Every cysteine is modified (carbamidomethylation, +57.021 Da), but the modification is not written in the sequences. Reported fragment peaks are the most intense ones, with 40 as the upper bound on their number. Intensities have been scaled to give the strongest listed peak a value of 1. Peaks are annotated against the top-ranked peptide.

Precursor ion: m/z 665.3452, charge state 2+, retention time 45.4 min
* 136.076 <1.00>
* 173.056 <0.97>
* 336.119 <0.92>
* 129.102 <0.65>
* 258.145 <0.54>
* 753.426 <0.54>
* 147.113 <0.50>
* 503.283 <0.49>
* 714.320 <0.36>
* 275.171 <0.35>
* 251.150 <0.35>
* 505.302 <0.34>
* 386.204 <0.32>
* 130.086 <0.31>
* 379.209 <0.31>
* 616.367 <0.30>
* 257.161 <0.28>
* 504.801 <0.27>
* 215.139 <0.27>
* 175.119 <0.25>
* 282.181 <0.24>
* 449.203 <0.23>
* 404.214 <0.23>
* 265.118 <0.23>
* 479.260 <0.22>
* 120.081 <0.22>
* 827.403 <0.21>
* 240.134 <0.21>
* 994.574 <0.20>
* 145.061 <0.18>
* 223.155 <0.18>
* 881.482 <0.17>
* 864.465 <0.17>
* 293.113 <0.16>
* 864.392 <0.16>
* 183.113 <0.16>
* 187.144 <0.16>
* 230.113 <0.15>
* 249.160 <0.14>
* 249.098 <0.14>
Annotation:
147.11 → y1 +K
275.17 → y2 +Q
404.21 → y3 +E
503.28 → y4 +V
616.37 → y5 +I
753.43 → y6 +H
881.48 → y7 +Q
994.57 → y8 +L
173.06 → b1 +[Carbamyl]-E
336.12 → b2 +Y
449.20 → b3 +L
714.32 → b5 +QH
827.40 → b6 +I
129.10 → y1-H2O
130.09 → y1-NH3
257.16 → y2-H2O
258.15 → y2-NH3
386.20 → y3-H2O
864.47 → y7-NH3
145.06 → a1
223.16 → int. HI-CO
251.15 → int. HI
379.21 → int. LQH
479.26 → int. HIVE
136.08 → imm(Y)
Likeliest peptide: [Carbamyl]-EYLQHIVEQK 99%
Modified residues: carbamylation on the N-terminus
Formula: C59H92N16O19
Precursor error: +2.5 ppm
Cleavages seen: 9 of 9
From protein: E3 ubiquitin-protein ligase RNF213 (RNF213, Q63HN8)
Species: Homo sapiens
Stretches of unproven order: none

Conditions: Taxon: Homo sapiens. Sample details: clinical group: histologically normal; time: adult; material: monocytes; extract: basic reversed-phase peptide fractionation; method: basic reversed-phase fractionation, LTQ Orbitrap Elite; fraction: 05. Fragmentation: HCD.